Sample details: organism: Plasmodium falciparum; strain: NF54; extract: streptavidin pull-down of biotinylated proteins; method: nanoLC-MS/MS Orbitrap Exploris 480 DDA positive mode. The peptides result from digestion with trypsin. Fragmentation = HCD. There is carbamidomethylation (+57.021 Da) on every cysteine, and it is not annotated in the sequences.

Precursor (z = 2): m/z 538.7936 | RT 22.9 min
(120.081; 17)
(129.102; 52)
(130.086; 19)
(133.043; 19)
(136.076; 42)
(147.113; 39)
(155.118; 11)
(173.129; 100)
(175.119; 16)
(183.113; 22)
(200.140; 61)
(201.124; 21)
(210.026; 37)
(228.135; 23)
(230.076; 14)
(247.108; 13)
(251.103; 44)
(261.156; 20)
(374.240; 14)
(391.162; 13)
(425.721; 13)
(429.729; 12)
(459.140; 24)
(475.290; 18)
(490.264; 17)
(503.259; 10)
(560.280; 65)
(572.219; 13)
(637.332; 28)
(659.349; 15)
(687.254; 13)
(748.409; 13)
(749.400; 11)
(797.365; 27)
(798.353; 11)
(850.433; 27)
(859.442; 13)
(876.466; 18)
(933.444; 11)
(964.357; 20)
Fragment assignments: [(147.113, "y1 +K"), (261.156, "y2 +N"), (374.240, "y3 +L"), (475.290, "y4 +T"), (748.409, "y6 +CI"), (876.466, "y7 +Q"), (201.124, "b2 +SI"), (129.102, "y1-H2O"), (130.086, "y1-NH3"), (859.442, "y7-NH3"), (429.729, "y7-H2O++"), (183.113, "b2-H2O"), (173.129, "a2"), (133.043, "immonium C(cam)")]
Ranking:
1. SIQCITLNK (confidence 99%)
Elemental formula: C45H81N13O15S
Calculated monoisotopic mass: 1075.5696 Da
Intensity explained: 39%
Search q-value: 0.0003
Observed mass: 1075.573 Da
Stretches of unproven order: S1-I2, C4-I5